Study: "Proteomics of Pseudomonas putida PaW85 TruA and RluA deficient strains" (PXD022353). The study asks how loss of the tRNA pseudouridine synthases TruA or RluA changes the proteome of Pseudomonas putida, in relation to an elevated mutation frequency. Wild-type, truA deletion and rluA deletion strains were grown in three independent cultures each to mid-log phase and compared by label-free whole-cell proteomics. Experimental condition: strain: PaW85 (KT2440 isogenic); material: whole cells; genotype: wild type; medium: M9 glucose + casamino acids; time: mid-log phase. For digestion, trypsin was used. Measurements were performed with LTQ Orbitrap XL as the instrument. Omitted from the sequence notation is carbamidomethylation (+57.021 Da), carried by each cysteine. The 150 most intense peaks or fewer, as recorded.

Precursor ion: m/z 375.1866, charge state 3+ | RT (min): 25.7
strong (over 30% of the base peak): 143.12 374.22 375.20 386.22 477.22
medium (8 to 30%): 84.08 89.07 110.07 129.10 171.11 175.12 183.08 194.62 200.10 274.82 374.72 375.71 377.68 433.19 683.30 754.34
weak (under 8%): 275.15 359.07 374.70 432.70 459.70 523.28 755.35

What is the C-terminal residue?
Arginine, written R.

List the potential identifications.
AVAQACHPNR (99%)

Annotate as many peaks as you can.
110.07	imm(H)
143.12	a2
171.11	b2
175.12	y1
200.10	int AQ
377.68	y6^2
386.22	y3
433.19	y7-NH3^2
477.22	y8^2
523.28	y4
683.30	y5
754.34	y6
755.35	y6 M+1

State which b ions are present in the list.
b2.

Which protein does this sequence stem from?
tRNA 5-methylaminomethyl-2-thiouridine biosynthesis bifunctional protein MnmC (mnmC, Q88M24), residues 635 to 644.

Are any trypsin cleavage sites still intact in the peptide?
It has none.